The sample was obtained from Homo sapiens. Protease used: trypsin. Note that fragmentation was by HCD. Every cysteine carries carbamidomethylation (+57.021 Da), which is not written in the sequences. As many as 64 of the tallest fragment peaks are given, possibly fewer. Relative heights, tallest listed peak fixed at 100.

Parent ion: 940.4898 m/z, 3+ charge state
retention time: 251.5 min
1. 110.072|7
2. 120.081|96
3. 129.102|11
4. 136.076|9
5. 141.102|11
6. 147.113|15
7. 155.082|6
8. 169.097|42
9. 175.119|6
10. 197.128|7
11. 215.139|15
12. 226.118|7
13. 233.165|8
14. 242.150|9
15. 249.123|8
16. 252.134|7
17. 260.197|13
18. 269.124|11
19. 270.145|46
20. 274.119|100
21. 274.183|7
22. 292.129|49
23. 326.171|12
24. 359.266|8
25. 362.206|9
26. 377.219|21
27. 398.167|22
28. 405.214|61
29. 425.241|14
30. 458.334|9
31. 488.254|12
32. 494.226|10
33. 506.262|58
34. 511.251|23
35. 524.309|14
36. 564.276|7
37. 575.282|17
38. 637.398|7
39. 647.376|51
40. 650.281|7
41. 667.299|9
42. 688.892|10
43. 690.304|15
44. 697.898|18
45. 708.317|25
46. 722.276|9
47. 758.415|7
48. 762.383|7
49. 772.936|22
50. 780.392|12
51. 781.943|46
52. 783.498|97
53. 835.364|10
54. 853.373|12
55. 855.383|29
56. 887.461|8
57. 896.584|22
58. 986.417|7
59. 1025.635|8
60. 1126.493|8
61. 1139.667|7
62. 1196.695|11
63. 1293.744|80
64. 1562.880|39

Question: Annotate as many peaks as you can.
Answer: y1 at 147.11 | y2 at 260.20 | y3 at 359.27 | y4 at 458.33 | y7 at 783.50 | y8 at 896.58 | y10 at 1139.67 | y11 at 1196.70 | y12 at 1293.74 | y12 2+ at 647.38 | y13 2+ at 697.90 | y15 at 1562.88 | y15 2+ at 781.94 | b2 at 292.13 | b3 at 405.21 | b4 at 506.26 | b6 at 708.32 | b7 at 855.38 | y1-H2O at 129.10 | y13-H2O 2+ at 688.89 | y15-H2O 2+ at 772.94 | b2-H2O at 274.12 | b4-H2O at 488.25 | b5-H2O at 575.28 | b6-H2O at 690.30 | b10-H2O at 1126.49 | a3 at 377.22 | internal PA-CO at 141.10 | internal PG at 155.08 | internal PA at 169.10 | internal PV at 197.13 | internal IT at 215.14 | internal PAT-H2O at 252.13 | internal PGN at 269.12 | internal PAT at 270.15 | internal PVE at 326.17 | internal FIT at 362.21 | internal PGNE at 398.17 | internal PVEV at 425.24 | internal PGNEI at 511.25 | internal PVEVV at 524.31 | immonium F at 120.08

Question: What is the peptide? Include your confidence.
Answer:
1. (+43.01)-TFITSDFMTGIPATPGNEIPVEVVLK (secure)

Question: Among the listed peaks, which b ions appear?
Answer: b2, b3, b4, b6 and b7.